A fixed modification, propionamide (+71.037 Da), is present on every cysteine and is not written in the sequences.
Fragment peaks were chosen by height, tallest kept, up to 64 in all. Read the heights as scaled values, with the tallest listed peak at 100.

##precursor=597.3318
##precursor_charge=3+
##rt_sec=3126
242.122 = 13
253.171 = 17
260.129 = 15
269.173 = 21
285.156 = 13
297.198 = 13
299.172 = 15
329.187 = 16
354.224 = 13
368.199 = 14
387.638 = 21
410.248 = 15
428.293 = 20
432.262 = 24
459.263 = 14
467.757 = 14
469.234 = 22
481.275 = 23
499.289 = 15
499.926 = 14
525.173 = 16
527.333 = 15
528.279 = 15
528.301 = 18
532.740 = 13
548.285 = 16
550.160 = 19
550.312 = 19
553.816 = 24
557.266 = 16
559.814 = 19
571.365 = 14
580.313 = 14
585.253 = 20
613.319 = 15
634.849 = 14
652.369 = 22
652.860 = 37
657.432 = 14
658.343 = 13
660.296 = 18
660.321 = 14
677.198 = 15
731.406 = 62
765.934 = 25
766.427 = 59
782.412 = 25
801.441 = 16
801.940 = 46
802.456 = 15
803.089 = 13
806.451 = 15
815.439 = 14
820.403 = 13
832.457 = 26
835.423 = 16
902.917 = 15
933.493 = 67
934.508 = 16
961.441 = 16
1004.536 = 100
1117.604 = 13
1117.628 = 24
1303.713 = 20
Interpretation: STAAGVSVIATTALDKER - 0.99
Mods: none
Chemical formula: C75H132N22O28
Precursor error: +8.6 ppm
Explained intensity: 35%
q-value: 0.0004
Organism: Homo sapiens
Measured neutral mass: 1788.974 Da
Peptide ends: one end was not made by the enzyme
Order not fixed by the main ion series: S1-T2, A4-V6, S7-V8, A13-D15, K16-R18
Interpreted peaks: 260.13 b3 | 299.17 int. AAGV | 432.26 y3 | 469.23 b6-H2O | 550.31 y10-H2O(2+) | 652.37 y12(2+) | 731.41 y6 | 765.93 y15(2+) | 801.44 y16(2+) | 815.44 y7-NH3 | 832.46 y7 | 933.49 y8 | 1004.54 y9 | 1117.63 y10 | 1303.71 y12

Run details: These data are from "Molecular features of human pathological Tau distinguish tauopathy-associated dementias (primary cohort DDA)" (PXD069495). Sample from Homo sapiens. The sample: material: cerebral cortex; clinical group: Alzheimer disease; extract: sarkosyl-insoluble fraction. The proteins were cleaved with trypsin. Spectrometer: timsTOF Pro.